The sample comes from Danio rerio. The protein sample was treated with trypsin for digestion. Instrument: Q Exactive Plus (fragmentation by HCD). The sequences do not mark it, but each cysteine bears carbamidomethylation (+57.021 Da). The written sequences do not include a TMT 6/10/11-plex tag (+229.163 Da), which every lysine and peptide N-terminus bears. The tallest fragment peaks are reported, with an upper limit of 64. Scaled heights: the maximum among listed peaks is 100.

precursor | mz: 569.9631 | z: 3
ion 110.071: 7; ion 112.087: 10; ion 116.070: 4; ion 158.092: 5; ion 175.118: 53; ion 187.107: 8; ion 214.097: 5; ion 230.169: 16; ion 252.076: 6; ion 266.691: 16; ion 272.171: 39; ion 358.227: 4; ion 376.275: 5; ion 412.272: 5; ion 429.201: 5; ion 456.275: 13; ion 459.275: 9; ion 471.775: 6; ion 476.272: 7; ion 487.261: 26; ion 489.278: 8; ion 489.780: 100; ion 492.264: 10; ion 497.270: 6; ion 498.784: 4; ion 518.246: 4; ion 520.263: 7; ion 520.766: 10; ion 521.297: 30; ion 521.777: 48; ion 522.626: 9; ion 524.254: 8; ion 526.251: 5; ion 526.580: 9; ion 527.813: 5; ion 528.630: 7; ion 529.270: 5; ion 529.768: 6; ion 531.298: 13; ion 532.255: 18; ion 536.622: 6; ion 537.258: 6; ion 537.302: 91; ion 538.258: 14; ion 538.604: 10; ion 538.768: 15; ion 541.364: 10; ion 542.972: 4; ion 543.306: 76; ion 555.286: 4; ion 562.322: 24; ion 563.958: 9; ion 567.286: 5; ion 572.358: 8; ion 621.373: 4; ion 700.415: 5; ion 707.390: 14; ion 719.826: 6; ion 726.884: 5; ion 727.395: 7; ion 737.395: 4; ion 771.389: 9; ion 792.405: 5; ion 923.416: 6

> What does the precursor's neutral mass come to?
The value is 1706.867 Da, the product of (m/z − 1.00728) and 3.

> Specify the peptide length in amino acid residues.
It has 12 residues.

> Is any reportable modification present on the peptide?
Yep: phosphorylation on S8.

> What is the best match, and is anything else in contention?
{"QTLQTPRS[Phospho]PSQR": "high", "QTLQT[Phospho]PRSPSQR": "very low"}
These differ only in where the modification sits.

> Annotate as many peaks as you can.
{"112.09": "imm. R-NH3", "158.09": "y1-NH3", "175.12": "y1", "230.17": "cleaved tag", "358.23": "b1", "459.28": "b2", "487.26": "y4", "527.81": "b7++", "537.30": "precursor-H3PO4+++", "562.32": "b8-H3PO4++", "563.96": "precursor-H2O+++", "572.36": "b3", "700.42": "b4"}